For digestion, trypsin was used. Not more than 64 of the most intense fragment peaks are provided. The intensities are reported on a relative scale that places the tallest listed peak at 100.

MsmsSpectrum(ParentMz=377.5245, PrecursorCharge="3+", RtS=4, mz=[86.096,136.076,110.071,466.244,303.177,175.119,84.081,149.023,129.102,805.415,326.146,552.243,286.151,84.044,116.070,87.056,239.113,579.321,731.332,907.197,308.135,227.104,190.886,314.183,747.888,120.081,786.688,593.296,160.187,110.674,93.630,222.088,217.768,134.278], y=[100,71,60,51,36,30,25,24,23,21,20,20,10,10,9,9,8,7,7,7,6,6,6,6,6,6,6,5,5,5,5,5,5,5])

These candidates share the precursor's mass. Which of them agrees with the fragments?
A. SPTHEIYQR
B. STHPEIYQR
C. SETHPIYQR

B - STHPEIYQR. The b and y ions that match come to 5 for A, 7 for B and 5 for C.

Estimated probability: 99%
Fragment assignments: 175.119 (y1); 303.177 (y2); 466.244 (y3); 579.321 (y4); 805.415 (y6); 326.146 (b3); 552.243 (b5); 286.151 (y2-NH3); 308.135 (b3-H2O); 227.104 (internal-PE); 239.113 (internal-TH); 84.044 (Imm-E-H2O); 86.096 (Imm-L/I); 110.071 (Imm-H); 136.076 (Imm-Y)